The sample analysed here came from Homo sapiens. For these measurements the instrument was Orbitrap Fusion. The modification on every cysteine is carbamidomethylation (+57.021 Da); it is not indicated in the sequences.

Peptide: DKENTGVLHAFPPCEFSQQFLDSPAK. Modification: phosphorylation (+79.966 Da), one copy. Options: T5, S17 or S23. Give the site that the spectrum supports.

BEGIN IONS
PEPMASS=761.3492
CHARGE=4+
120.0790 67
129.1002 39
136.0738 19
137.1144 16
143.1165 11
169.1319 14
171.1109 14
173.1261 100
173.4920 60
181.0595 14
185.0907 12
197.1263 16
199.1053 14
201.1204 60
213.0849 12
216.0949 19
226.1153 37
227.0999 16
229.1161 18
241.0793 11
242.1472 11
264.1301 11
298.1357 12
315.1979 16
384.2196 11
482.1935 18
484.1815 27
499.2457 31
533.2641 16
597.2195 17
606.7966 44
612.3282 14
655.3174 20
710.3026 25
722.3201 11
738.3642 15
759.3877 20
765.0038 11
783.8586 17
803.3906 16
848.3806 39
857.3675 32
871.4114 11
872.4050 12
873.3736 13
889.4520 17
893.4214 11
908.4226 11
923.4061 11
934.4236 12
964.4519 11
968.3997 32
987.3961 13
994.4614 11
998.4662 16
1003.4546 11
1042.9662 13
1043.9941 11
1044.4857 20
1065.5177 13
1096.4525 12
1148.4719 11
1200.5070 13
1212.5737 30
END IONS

The modification must be on S23, not on S17, to fit y4+ at 482.1935, y6+ at 710.3026 and y7+ at 857.3675. Ion evidence (b11++ at 606.7966, b15++ at 848.3806 and y7+ at 857.3675) fits S23, not T5. Localized to S23: DKENTGVLHAFPPCEFSQQFLDS[+79.9663]PAK.

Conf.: near certain, 99%
What each peak is:
y3+ 315.1979
y4+ 482.1935
y5+ 597.2195
y6+ 710.3026
y7+ 857.3675
y10+ 1200.5070
b10+ 1065.5177
b10++ 533.2641
b11+ 1212.5737
b11++ 606.7966
b12++ 655.3174
b14++ 783.8586
b15++ 848.3806
y1-H2O+ 129.1002
y2-NH3+ 201.1204
y4-H3PO4+ 384.2196
y5-H3PO4+ 499.2457
y6-H3PO4+ 612.3282
y7-H3PO4+ 759.3877
y8-NH3+ 968.3997
y9-NH3+ 1096.4525
b2-H2O+ 226.1153
b2-NH3+ 227.0999
int NT 216.0949
int LD 229.1161
int PPCE 484.1815
imm F 120.0790